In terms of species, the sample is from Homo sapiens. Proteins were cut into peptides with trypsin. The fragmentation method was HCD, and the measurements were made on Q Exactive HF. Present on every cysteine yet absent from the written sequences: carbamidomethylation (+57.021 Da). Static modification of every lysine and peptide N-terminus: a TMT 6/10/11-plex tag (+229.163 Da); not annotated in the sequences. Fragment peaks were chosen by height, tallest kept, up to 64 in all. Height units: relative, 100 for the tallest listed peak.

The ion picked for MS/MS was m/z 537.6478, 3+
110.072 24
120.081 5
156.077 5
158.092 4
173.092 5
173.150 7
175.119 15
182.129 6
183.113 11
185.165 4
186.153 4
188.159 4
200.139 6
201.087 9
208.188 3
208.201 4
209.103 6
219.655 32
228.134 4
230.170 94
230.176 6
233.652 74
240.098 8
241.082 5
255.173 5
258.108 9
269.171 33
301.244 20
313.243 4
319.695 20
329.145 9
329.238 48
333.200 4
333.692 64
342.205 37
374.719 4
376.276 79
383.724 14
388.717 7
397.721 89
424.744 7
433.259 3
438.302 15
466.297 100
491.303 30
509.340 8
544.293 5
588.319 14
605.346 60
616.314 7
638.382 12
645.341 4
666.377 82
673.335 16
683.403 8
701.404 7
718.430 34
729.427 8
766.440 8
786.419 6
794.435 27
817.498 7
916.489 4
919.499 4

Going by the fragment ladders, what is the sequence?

Precursor at m/z 537.6478 and 3+, hence neutral mass 1609.922 Da.

y-ion ladder, read starting at the C-terminus, from H2O plus a proton (19.018):
y1 376.276: +357.258 = K(+229.16)
y2 491.303: +115.027 = D
y3 605.346: +114.043 = N
y4 718.430: +113.084 = L/I
y5 817.498: +99.068 = V
From the last y ion to the intact peptide (MH+): 793.43 = an open gap

b series, read from the N-terminus, beginning at a proton (1.007):
b1 329.238: +328.231 = V with the terminal +229.16
b2 466.297: +137.059 = H
b4 666.377: +200.080 = tentatively A + E, order unknown
b5 794.435: +128.058 = Q

Sequence with mass gaps: VH[200.080]QVLNDK. I and L are not distinguished.

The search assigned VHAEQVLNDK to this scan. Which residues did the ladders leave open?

AE accounts for the 200.080 gap (calc. 200.080).
The peptide's calculated mass is 1609.919 Da.

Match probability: 99%
Labelled peaks: 466.297 (b2); 230.170 (tag ion); 397.721 (b5++); 666.377 (b4); 376.276 (y1); 233.652 (b2++); 333.692 (b4++); 605.346 (y3); 329.238 (b1); 718.430 (y4); 269.171 (b3++); 491.303 (y2); 794.435 (b5); 110.072 (imm H); 301.244 (a1); 438.302 (a2); 588.319 (y3-NH3); 638.382 (a4); 201.087 (int(AE)); 329.145 (int(AEQ)); 258.108 (int(EQ)); 240.098 (int(EQ-H2O)); 509.340 (a3); 766.440 (a5); 388.717 (b5-H2O++); 817.498 (y5); 701.404 (y4-NH3); 200.139 (int(QV-CO)); 209.103 (int(HA)); 173.092 (int(AE-CO)); 228.134 (int(QV))